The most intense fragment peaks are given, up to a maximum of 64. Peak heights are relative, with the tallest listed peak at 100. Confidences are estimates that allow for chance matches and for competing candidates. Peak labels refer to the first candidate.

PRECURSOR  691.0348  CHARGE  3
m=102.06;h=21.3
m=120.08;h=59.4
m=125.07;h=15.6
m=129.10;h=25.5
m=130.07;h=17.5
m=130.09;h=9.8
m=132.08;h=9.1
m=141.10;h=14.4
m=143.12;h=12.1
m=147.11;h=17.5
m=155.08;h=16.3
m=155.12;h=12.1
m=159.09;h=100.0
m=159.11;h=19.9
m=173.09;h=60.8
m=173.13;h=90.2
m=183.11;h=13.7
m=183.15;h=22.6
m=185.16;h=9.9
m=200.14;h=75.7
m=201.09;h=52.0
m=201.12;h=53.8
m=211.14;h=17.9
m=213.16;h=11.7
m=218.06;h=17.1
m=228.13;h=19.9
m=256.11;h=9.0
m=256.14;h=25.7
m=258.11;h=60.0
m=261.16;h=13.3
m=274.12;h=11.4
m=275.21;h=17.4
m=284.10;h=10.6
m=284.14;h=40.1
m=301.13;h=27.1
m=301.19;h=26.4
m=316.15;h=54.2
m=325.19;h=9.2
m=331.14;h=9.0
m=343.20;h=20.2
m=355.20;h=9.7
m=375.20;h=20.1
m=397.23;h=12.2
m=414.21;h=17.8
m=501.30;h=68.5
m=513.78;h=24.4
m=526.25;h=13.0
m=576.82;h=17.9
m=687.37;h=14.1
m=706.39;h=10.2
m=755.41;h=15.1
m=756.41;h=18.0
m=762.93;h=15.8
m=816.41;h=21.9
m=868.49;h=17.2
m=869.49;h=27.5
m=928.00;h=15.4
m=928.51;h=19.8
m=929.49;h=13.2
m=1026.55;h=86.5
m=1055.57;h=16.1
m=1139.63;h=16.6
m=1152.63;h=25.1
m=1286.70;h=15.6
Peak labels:
m/z 147.11: y1
m/z 275.21: y2
m/z 501.30: y4
m/z 687.37: y6
m/z 816.41: y7
m/z 929.49: y8
m/z 1026.55: y9
m/z 513.78: y9(2+)
m/z 1139.63: y10
m/z 1286.70: y11
m/z 201.09: b2
m/z 258.11: b3
m/z 129.10: y1-H2O
m/z 130.09: y1-NH3
m/z 173.09: a2
m/z 375.20: internal NLF
m/z 414.21: internal LWN
m/z 526.25: internal PLEAD
m/z 102.06: immonium E
m/z 120.08: immonium F
m/z 159.09: immonium W
Putative peptide: AEGLWNLFLPLEADPEKK picked at isotope +1
Assignment confidence: 0.85
Elemental formula: C97H148N22O28; Calculated mass: 2069.0833 Da; Matched intensity: 44%; Backbone bonds with an ion: 11 of 17; Precursor neutral mass: 2070.083 Da (M+1 peak)

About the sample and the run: This sample is of Homo sapiens origin. Sample details: material: colon tissue; method: LC-MS/MS, Q Exactive HF. The enzyme used for digestion was trypsin. The peptide ions were fragmented by HCD.